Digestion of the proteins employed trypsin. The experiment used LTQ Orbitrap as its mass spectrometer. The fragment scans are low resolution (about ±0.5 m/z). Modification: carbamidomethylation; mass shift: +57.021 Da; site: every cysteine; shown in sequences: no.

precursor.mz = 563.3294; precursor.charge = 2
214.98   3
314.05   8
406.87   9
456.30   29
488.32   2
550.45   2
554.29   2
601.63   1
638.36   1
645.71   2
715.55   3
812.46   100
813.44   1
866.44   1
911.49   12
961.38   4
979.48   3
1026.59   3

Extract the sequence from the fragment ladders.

Precursor at m/z 563.3294 and 2+, hence neutral mass 1124.644 Da.

y series, read from the C-terminus, beginning at water plus a proton (19.018):
y(n) 488.32: +469.30 = a gap (residues unknown)
y(n) 715.55: +227.23 = tentatively A + R, or K/Q + V, or L/I + N, order unknown
y(n) 812.46: +96.91 = P
y(n) 911.49: +99.03 = V
y(n) 1026.59: +115.10 = D
From the end of the y ladder to the whole peptide (MH+): 99.06 = V

The b ladder begins at 1.007 (a proton) and is read from the N-terminus:
b2 214.98: +213.97 = tentatively D + V, or L/I + T, order unknown
b3 314.05: +99.07 = V
b(n) 638.36: +324.31 = a gap (residues unknown)
b(n) 866.44: +228.08 = tentatively D + L/I, or E + V, or M + P, or N + N, order unknown
b(n) 979.48: +113.04 = L/I
MH+ less water exceeds the last b ion by 128.16, corresponding to K/Q

Putting the steps together: VDVP<227.23><228.08>L(K/Q). This is not a full sequence. Any L could be I.

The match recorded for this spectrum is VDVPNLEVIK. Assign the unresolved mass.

227.23 Da is NL, whose residues add up to 227.127.
228.08 Da is EV, whose residues add up to 228.111.
Total: 1124.644 Da calculated, 1124.644 Da from the precursor.

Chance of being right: 99%
Fragment ions: 214.98 -> b2, 314.05 -> b3, 406.87 -> y7^2+, 456.30 -> y8^2+, 488.32 -> y4, 554.29 -> parent-H2O^2+, 638.36 -> b6, 715.55 -> y6, 812.46 -> y7, 813.44 -> y7 iso1, 866.44 -> b8, 911.49 -> y8, 961.38 -> b9-H2O, 979.48 -> b9, 1026.59 -> y9